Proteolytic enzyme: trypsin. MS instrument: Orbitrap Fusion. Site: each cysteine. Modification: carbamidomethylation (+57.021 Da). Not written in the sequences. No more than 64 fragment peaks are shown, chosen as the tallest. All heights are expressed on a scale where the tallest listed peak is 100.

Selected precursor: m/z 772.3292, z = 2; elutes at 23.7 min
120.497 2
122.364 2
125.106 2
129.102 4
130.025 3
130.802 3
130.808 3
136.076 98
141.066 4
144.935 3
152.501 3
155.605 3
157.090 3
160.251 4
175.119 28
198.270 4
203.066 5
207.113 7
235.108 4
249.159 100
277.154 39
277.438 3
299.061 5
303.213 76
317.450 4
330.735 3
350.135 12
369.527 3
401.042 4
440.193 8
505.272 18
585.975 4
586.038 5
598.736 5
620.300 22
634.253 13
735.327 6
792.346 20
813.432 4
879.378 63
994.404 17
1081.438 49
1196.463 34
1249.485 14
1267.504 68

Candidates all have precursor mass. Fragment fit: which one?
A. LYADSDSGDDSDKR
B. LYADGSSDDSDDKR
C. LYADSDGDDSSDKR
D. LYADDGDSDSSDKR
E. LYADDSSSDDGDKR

Answer: A
Ion types: b and y; matched: 15 for A, 10 for B, 12 for C, 9 for D and 11 for E.

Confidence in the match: near certain
Fragment matches: 249.159 [a2]; 136.076 [Imm-Y]; 303.213 [y2]; 1267.504 [y12]; 879.378 [y8]; 1081.438 [y10]; 277.154 [b2]; 1196.463 [y11]; 175.119 [y1]; 620.300 [y5]; 792.346 [y7]; 505.272 [y4]; 994.404 [y9]; 1249.485 [y12-H2O]; 634.253 [y12++]; 350.135 [internal YAD]; 440.193 [y8++]; 207.113 [internal YA-CO]; 735.327 [y6]; 203.066 [internal DS]; 598.736 [y11++]; 235.108 [internal YA]